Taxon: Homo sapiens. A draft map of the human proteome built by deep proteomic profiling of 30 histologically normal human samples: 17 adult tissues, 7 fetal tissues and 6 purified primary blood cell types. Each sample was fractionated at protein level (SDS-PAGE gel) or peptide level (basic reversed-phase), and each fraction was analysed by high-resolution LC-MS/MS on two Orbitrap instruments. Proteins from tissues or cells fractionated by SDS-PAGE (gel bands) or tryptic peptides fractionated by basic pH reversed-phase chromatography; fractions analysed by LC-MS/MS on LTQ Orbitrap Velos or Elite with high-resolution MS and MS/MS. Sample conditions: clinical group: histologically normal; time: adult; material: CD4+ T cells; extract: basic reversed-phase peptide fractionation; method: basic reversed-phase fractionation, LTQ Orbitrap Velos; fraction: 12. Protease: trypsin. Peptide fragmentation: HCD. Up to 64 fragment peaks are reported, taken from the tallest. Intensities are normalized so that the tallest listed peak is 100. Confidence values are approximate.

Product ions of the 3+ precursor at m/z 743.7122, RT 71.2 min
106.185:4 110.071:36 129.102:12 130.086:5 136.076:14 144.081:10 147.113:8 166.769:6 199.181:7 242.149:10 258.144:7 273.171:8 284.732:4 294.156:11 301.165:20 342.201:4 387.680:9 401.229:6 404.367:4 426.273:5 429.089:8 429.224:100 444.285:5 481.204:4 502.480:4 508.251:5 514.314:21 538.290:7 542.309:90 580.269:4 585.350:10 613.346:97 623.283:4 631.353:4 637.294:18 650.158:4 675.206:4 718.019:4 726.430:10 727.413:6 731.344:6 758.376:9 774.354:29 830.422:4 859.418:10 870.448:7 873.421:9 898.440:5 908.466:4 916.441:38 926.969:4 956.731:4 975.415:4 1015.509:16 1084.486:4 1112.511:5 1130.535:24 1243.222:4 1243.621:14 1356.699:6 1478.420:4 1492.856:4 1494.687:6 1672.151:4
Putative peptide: (+43.01)-LHDVEHVLIDVGTGYYVEK
Posterior probability: 99%
Also possible: n/a
Formula: C101H153N25O32
Error: +1.5 ppm
Protein match: Prefoldin subunit 5 (PFDN5, Q99471)
Protein positions: 76-94
Order not shown by the fragments: L1-H2, D3-V4, G14-Y15, Y16-E18
Fragment assignments:
y1 147.113
y4 538.290
y6 758.376
y7 859.418
y8 916.441
y9 1015.509
y10 1130.535
y11 1243.621
y12 1356.699
b2 294.156
b4 508.251
b5 637.294
b6 774.354
b6^2 387.680
b7 873.421
y1-NH3 130.086
y2-H2O 258.144
a1 129.102
LID internal 342.201
HDVE internal 481.204
Imm-H 110.071
Imm-Y 136.076